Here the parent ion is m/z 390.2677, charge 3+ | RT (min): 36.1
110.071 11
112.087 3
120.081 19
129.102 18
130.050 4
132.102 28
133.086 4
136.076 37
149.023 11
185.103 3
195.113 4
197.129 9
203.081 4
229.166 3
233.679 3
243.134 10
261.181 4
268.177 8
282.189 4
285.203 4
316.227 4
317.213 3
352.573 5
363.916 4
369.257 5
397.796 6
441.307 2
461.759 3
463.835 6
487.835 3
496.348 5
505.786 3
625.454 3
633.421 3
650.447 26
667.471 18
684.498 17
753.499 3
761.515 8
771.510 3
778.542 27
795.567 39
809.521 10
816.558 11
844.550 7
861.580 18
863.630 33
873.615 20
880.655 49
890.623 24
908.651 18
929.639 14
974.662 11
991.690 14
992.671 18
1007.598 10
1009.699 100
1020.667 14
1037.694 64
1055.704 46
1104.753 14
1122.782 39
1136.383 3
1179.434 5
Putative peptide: KRILRKLEL, probability 0.99
PTMs: none
Chemical formula: C53H101N17O12
Theoretical neutral mass: 1167.7816 Da
Precursor error: -0.2 ppm
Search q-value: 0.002
Protein: BRCA2-interacting transcriptional repressor EMSY (EMSY, Q7Z589)
Protein positions: 17-25
Organism: Homo sapiens
Order not fixed by the main ion series: K1-R2, L4-R5
What each peak is: 112.09 = Imm-R-NH3, 132.10 = y1, 243.13 = y2-H2O, 268.18 = b2-NH3, 285.20 = b2, 650.45 = b5-NH3, 667.47 = b5, 753.50 = y6-H2O, 771.51 = y6, 778.54 = b6-NH3, 795.57 = b6, 880.66 = a7, 908.65 = b7, 1009.70 = a8, 1020.67 = b8-NH3, 1037.69 = b8

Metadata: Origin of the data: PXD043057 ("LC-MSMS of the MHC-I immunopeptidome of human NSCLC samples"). Sample organism: Homo sapiens. Sample conditions: material: lung tumor tissue; clinical group: non-small cell lung carcinoma; extract: MHC class I immunoprecipitation (W6/32), eluted peptides. A protease was not used on the sample before the peptides were measured. Analysis was carried out on orbitrap.